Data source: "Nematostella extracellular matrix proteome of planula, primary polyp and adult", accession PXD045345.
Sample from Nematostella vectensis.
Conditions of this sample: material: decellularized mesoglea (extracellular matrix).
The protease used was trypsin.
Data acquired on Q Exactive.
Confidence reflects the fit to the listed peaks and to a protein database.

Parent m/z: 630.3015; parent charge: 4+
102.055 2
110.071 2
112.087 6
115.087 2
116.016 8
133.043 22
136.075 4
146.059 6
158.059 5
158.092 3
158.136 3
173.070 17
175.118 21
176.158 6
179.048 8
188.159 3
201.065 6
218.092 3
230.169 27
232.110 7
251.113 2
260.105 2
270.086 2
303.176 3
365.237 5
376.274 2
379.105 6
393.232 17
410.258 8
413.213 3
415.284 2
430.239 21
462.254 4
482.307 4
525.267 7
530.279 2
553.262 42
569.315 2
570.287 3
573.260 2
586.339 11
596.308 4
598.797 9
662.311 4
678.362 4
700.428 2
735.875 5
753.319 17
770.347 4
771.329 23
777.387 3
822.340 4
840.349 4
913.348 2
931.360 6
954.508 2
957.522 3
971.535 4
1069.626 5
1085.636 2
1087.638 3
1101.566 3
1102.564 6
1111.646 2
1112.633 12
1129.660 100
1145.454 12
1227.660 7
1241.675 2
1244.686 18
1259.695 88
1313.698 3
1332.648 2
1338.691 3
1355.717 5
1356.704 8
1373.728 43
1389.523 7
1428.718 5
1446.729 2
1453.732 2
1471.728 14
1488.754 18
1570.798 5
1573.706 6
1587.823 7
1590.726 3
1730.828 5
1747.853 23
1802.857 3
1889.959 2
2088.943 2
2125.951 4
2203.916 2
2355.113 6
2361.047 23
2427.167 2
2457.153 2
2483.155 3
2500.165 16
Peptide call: [TMT6plex]-YC[Carbamidomethyl]W[Dioxidation]C[Carbamidomethyl]VDEDGK[TMT6plex]ERPGTR, probability 0.90
Modifications: a TMT 6/10/11-plex tag on the N-terminus, carbamidomethylation on C2, dioxidation on W3, carbamidomethylation on C4 and a TMT 6/10/11-plex tag on K10
Calculated mass: 2517.1782 Da
Error: -0.5 ppm
Share of listed intensity explained: 63%
Cleavages seen: 11 of 15
Protein: Thyroglobulin type-1 domain-containing protein (NEMVEDRAFT_v1g107549, A7S7C2)
Taxon: Nematostella vectensis
Observed mass: 2517.177 Da
Peak labels:
* 102.055 = imm E
* 112.087 = imm R-NH3
* 133.043 = imm C(cam)
* 136.075 = imm Y
* 158.092 = y1-NH3
* 175.118 = y1
* 230.169 = intact tag
* 232.110 = int(C[Carbamidomethyl]V-CO)
* 260.105 = int(C[Carbamidomethyl]V)
* 365.237 = a1
* 379.105 = int(C[Carbamidomethyl]W[Dioxidation])
* 393.232 = b1
* 413.213 = y4-NH3
* 415.284 = int(GK[TMT6plex])
* 430.239 = y4
* 525.267 = a2
* 553.262 = b2
* 569.315 = y5-NH3
* 586.339 = y5
* 678.362 = y10-H2O^2
* 700.428 = int(GK[TMT6plex]ER)
* 735.875 = y11-H2O^2
* 753.319 = b3-H2O
* 771.329 = b3
* 913.348 = b4-H2O
* 931.360 = b4
* 1111.646 = y8-H2O
* 1112.633 = y8-NH3
* 1129.660 = y8
* 1145.454 = b6
* 1227.660 = y9-NH3
* 1244.686 = y9
* 1355.717 = y10-H2O
* 1356.704 = y10-NH3
* 1373.728 = y10
* 1389.523 = b8
* 1471.728 = y11-NH3
* 1488.754 = y11
* 1570.798 = y12-NH3
* 1587.823 = y12
* 1730.828 = y13-NH3
* 1747.853 = y13
* 2088.943 = b12
* 2125.951 = y15